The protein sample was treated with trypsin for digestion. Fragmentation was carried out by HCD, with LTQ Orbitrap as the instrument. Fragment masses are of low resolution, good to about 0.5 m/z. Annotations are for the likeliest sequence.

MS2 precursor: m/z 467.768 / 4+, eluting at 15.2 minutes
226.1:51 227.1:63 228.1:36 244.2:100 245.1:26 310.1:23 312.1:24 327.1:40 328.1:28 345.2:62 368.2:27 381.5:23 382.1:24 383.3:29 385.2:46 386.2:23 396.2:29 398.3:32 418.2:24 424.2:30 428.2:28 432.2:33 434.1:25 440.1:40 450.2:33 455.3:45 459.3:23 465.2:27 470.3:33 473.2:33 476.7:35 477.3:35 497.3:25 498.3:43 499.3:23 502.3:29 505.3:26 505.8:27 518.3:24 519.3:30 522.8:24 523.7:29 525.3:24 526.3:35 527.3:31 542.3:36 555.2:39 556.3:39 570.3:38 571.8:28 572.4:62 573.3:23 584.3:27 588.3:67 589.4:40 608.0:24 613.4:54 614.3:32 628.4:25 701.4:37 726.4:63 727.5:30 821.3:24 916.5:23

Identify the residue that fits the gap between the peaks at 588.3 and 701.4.
Taking the difference yields 113.1, in agreement with leucine or isoleucine (L/I), residue mass 113.1.

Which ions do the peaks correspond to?
244.2 y2+, 345.2 y3+, 473.2 y4+, 588.3 y5+, 701.4 y6+, 916.5 y8+, 523.7 y9++, 571.8 y10++, 526.3 b5+, 726.4 b7+, 476.7 b9++, 584.3 b11++, 226.1 y2-H2O+, 727.5 b7+ iso1

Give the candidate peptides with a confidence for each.
1. LGKKVEAPETNIDKTPK - near certain, 99%

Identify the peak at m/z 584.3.
m/z 584.3 corresponds to b11++, i.e. the first 11 residues (LGKKVEAPETN), charge 2+.

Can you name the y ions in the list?
y2, y3, y4, y5, y6, y8, y9 and y10.